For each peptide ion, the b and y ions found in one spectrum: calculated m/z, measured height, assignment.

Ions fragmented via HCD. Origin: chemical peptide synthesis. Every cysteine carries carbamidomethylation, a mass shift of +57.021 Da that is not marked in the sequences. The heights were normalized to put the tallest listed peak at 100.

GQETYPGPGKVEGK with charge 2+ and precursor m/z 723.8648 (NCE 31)
-----
1261.6423  5.00 y12
1243.5953  5.00 b12
1132.5997  8.00 y11
1114.5527  4.00 b11
1031.5520  13.00 y10
868.4887  100.00 y9
771.4359  10.00 y8
714.4145  11.00 y7
631.3248  3.00 y12 2+
579.2409  2.00 b5
566.8035  2.00 y11 2+
516.2797  3.00 y10 2+
434.7480  9.00 y9 2+
432.2453  4.00 y4
416.1776  11.00 b4
333.1768  4.00 y3
315.1299  7.00 b3
204.1343  8.00 y2
186.0873  23.00 b2
147.1128  4.00 y1
-----

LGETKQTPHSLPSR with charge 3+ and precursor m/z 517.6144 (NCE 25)
-----
719.3759  87.52 y13 2+
690.8651  37.50 y12 2+
626.3439  100.00 y11 2+
575.8200  37.50 y10 2+
559.3198  75.00 y5
540.2776  25.00 b10 2+
511.7725  25.00 y9 2+
496.7616  62.52 b9 2+
472.2878  25.00 y4
397.2194  25.00 y7 2+
359.2037  37.50 y3
300.1554  25.00 b3
171.1128  25.00 b2
-----

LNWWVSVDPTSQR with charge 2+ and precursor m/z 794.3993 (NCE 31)
-----
1360.6644  6.00 y11
1174.5851  29.00 y10
988.5058  56.98 y9
889.4374  68.02 y8
802.4053  9.00 y7
703.3369  16.00 y6
699.3613  3.00 b5
600.2929  4.00 b4
588.3100  100.00 y5
491.2572  1.00 y4
414.2136  21.00 b3
390.2096  1.00 y3
303.1775  1.00 y2
228.1343  26.00 b2
175.1190  8.00 y1
-----

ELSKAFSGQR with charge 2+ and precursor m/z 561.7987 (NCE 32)
-----
880.4636  39.99 y8
793.4315  17.00 y7
676.3665  2.00 b6
665.3365  100.00 y6
594.2994  60.01 y5
529.2980  6.00 b5
497.2774  14.00 y9 2+
458.2609  2.00 b4
447.2310  25.00 y4
440.7354  39.99 y8 2+
397.2194  18.01 y7 2+
360.1990  8.00 y3
330.1660  3.00 b3
243.1339  13.00 b2
175.1190  8.00 y1
-----

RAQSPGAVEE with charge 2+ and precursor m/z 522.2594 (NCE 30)
-----
896.4584  32.01 b9
767.4158  100.00 b8
668.3475  72.02 b7
601.2828  6.00 y6
597.3104  16.00 b6
448.7329  4.00 b9 2+
443.2361  12.00 b4
384.2116  9.00 b8 2+
376.1714  4.00 y3
356.2041  6.00 b3
334.6774  15.00 b7 2+
299.1588  3.00 b6 2+
277.1030  18.99 y2
148.0604  28.00 y1
-----

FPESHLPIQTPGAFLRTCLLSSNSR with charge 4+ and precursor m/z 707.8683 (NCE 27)
-----
1150.5891  5.00 b10
1059.5598  5.00 y19 2+
1049.5415  3.00 b9
954.4915  10.00 y17 2+
921.4828  8.00 b8
894.4658  3.00 y24 3+
890.4622  28.00 y16 2+
862.1149  2.00 y23 3+
856.4407  2.00 b23 3+
839.9383  100.00 y15 2+
818.4301  2.00 b15 2+
808.3988  1.00 b7
791.4119  15.00 y14 2+
762.9012  3.00 y13 2+
727.3826  5.00 y12 2+
711.3461  17.00 b6
706.7090  5.00 y19 3+
663.3420  2.00 y6
653.8484  3.00 y11 2+
598.2620  3.00 b5
593.9772  5.00 y16 3+
575.7982  7.00 b10 2+
560.2946  35.01 y15 3+
550.2579  3.00 y5
525.2744  10.00 b9 2+
461.2451  5.00 b8 2+
404.7030  6.00 b7 2+
245.1284  3.00 b2
175.1190  2.00 y1
-----

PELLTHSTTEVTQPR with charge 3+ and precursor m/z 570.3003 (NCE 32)
-----
1369.7070  1.00 y12
1256.6229  8.00 y11
1208.6157  1.00 b11
1155.5753  10.00 y10
1109.5474  7.00 b10
1018.5164  60.01 y9
980.5048  2.00 b9
931.4843  43.99 y8
879.4570  3.00 b8
830.4366  56.01 y7
806.4205  37.01 y14 2+
778.4094  3.00 b7
741.8992  50.00 y13 2+
729.3890  46.00 y6
719.3646  1.00 b13 2+
691.3774  8.00 b6
685.3572  15.00 y12 2+
655.3353  2.00 b12 2+
628.8151  25.00 y11 2+
604.8115  4.00 b11 2+
600.3464  58.98 y5
578.2913  37.99 y10 2+
555.2773  16.00 b10 2+
554.3184  11.00 b5
501.2780  75.00 y4
490.7560  4.00 b9 2+
453.2708  7.00 b4
440.2322  8.00 b8 2+
415.7220  2.00 y7 2+
400.2303  15.00 y3
389.7083  22.00 b7 2+
346.1923  31.01 b6 2+
340.1867  31.01 b3
272.1717  33.01 y2
251.1426  4.00 y4 2+
227.1026  100.00 b2
175.1190  6.00 y1
-----